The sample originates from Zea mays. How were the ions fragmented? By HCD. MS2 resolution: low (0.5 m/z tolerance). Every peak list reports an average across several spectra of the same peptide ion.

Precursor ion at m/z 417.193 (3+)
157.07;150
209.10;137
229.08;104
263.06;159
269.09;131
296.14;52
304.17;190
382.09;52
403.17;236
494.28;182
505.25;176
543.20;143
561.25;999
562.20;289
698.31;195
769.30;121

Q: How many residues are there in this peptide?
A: 11 residues.

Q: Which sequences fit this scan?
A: DM(ox)FAAHGTVER
Probability correct: 99%
Other candidates: none in contention

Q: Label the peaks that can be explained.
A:
mz,ion
157.07,y1-H2O
263.06,b2
304.17,y2
382.09,a3
403.17,y3
494.28,y9++
561.25,y5
562.20,y5 iso1
698.31,y6
769.30,y7